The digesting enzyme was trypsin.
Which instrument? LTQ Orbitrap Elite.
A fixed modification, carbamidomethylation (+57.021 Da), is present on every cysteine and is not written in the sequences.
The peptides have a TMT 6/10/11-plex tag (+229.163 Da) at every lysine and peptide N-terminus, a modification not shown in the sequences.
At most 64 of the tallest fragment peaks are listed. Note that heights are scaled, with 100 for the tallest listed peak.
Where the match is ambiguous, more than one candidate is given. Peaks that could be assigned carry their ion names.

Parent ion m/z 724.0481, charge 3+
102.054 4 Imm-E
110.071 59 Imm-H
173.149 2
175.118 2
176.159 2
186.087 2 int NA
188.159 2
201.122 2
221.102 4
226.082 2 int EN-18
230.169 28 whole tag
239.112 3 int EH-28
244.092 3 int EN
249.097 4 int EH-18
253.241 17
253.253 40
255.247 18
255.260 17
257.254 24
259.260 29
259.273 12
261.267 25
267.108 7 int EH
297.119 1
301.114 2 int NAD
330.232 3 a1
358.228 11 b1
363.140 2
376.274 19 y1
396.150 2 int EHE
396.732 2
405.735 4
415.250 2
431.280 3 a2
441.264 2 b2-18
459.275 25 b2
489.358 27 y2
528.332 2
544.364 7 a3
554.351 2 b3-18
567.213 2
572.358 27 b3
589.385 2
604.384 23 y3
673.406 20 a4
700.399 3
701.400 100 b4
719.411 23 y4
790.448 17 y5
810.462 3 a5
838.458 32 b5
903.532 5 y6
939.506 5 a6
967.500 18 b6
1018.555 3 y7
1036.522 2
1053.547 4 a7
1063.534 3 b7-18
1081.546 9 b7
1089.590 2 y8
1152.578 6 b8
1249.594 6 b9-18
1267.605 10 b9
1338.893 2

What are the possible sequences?
- QTLEHENADLAN(deam)DLK, probability 0.99

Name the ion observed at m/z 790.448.
The peak at m/z 790.448 is y5: the last 5 residues (ANDLK), charge 1+.